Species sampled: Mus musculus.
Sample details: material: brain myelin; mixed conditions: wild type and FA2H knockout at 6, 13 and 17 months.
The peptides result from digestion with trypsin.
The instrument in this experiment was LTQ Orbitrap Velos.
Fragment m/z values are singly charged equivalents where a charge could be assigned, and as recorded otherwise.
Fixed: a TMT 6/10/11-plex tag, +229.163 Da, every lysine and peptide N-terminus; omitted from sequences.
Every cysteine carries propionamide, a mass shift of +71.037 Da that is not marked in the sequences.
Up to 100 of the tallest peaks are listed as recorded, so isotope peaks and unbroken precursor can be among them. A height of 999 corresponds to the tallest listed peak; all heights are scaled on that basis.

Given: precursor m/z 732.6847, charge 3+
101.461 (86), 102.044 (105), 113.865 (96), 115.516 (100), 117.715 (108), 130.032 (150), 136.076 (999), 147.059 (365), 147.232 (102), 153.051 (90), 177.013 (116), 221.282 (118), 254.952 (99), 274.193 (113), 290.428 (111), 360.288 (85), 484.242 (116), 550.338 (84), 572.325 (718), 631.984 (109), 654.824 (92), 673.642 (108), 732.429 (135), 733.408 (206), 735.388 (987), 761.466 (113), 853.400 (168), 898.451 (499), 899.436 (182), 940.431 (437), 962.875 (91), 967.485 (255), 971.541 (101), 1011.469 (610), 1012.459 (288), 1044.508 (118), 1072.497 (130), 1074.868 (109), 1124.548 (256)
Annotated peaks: 136.076 = imm Y; 572.325 = b4; 735.388 = b5; 853.400 = y7; 898.451 = b6; 940.431 = y8; 1011.469 = y9; 1044.508 = a7; 1072.497 = b7; 1124.548 = y10
What it could be:
- DAGVYYCLASNNYGMVR 0.99
Molecular formula: C93[13C]4H147N24[15N]O29S2
Precursor mass error: -0.9 ppm
Bonds covered: 7 of 16
Protein: Contactin-1 (Cntn1, P12960)
Position in protein: 108-124